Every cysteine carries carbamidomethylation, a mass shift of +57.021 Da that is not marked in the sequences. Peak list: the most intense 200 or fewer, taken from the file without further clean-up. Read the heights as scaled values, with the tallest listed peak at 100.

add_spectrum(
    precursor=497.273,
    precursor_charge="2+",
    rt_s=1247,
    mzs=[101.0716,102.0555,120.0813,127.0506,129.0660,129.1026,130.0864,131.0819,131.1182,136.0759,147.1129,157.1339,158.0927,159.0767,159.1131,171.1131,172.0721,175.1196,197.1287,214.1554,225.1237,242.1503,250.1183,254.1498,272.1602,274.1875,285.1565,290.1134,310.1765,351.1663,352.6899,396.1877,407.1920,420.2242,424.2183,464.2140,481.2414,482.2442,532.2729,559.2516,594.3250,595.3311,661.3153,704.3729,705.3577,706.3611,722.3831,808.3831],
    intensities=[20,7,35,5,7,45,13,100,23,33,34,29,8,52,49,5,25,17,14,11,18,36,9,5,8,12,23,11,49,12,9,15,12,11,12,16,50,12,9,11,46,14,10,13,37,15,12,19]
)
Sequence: SAIQLGNYK
How sure: near certain
Modified residues: none | Share of listed intensity explained: 66% | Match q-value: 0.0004 | Neutral mass: 992.531 Da | Residues the ladder does not order: S1-A2
Matched peaks: 101.0716 immonium Q, 129.1026 y1-H2O+, 130.0864 y1-NH3+, 131.0819 a2+, 136.0759 immonium Y, 147.1129 y1+, 159.0767 b2+, 171.1131 int(LG), 172.0721 int(GN), 214.1554 int(IQ-CO), 242.1503 int(IQ), 254.1498 b3-H2O+, 272.1602 b3+, 285.1565 int(LGN), 310.1765 y2+, 407.1920 y3-NH3+, 424.2183 y3+, 464.2140 y4-NH3+, 481.2414 y4+, 482.2442 y4+ iso1, 594.3250 y5+, 595.3311 y5+ iso1, 705.3577 y6-NH3+, 706.3611 y6-NH3+ iso1, 722.3831 y6+

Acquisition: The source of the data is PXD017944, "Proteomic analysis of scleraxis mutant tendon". This one is from Mus musculus. Conditions of this sample: material: plantaris tendon; genotype: scleraxis mutant; treatment: mechanical overload; time: 7 days overload; extract: 4 M guanidine-HCl soluble fraction. The digestion used trypsin. Which instrument? Q Exactive.